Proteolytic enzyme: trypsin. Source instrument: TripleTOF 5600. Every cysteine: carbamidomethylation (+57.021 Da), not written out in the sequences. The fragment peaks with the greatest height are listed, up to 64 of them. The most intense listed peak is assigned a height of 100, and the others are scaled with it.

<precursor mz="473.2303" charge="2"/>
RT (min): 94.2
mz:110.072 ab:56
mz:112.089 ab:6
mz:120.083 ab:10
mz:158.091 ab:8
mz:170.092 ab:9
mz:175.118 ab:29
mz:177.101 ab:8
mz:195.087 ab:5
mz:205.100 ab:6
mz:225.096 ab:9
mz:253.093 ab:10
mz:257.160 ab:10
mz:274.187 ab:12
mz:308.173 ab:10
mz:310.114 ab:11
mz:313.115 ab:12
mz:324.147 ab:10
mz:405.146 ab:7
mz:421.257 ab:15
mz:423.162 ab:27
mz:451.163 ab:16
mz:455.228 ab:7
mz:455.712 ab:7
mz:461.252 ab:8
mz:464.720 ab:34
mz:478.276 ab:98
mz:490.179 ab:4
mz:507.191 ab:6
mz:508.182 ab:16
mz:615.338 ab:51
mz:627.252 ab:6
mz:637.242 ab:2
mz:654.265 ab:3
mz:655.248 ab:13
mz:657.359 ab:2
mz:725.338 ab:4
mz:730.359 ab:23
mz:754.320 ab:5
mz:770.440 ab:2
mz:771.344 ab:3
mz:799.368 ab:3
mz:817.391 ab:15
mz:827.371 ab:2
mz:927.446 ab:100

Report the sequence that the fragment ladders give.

The precursor appears at m/z 473.2303 with charge 2+; its neutral mass is 944.446 Da.

Here is the y series, read from the C-terminus and starting from water plus a proton (19.018):
y1 175.118: +156.100 = R
y2 274.187: +99.069 = V
y3 421.257: +147.070 = F
y4 478.276: +57.019 = G
y5 615.338: +137.062 = H
y6 730.359: +115.021 = D
y7 817.391: +87.032 = S
Difference between MH+ and the last y ion: 128.06 = Q

matched_peptide = QSDHGFVR; calculated_mass = 944.446 Da.

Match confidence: confident, 99%
Fragment matches: 175.118 [y1], 274.187 [y2], 421.257 [y3], 478.276 [y4], 615.338 [y5], 308.173 [y5 2+], 730.359 [y6], 817.391 [y7], 771.344 [b7], 158.091 [y1-NH3], 257.160 [y2-NH3], 461.252 [y4-NH3], 313.115 [b3-H2O], 451.163 [b4-NH3], 507.191 [b5-H2O], 508.182 [b5-NH3], 654.265 [b6-H2O], 655.248 [b6-NH3], 754.320 [b7-NH3], 464.720 [p-NH3 2+], 195.087 [HG internal], 253.093 [DH internal], 310.114 [DHG internal], 110.072 [imm H], 120.083 [imm F]